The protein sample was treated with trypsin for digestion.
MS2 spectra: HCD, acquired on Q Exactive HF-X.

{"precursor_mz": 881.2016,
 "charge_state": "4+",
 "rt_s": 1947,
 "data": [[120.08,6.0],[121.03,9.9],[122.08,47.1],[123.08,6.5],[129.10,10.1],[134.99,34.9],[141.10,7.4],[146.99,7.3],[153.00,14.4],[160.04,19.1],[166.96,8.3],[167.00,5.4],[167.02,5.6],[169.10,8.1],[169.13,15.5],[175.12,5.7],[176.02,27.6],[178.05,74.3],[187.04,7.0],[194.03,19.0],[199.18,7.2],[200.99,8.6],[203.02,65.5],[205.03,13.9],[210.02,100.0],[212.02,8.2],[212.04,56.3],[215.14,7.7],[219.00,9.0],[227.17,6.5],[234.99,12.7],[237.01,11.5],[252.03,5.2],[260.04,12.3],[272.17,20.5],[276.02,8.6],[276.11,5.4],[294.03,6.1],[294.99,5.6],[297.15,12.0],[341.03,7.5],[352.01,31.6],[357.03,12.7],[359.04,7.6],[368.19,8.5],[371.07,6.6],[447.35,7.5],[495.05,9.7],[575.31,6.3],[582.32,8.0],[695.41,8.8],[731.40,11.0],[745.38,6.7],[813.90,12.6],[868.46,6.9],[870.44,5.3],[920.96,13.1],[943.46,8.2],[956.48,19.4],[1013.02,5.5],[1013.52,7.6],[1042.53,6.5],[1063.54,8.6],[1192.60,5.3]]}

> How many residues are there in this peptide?
Length: 33 residues.

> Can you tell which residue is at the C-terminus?
R, arginine.

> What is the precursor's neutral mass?
Mass (neutral) 3520.777 Da, computed as (m/z − 1.00728) × 4.

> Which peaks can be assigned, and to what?
956.48 → y18^2
920.96 → y17^2
813.90 → y15^2
731.40 → y7
695.41 → b7
1063.54 → y20^2
368.19 → b4
169.10 → b2
582.32 → b6
1013.52 → y19^2 M+1
141.10 → a2
868.46 → y8
745.38 → y14^2
1042.53 → y10
575.31 → y5
120.08 → immonium F
175.12 → y1
1013.02 → y19^2
870.44 → y16^2
1192.60 → y22^2

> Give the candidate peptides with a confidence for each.
APAQTIILNSEEETLATLHTAFQSSHGVLGTER
Confidence: 0.99

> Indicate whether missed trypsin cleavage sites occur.
The peptide contains none.

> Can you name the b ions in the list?
b2, b4, b6 and b7.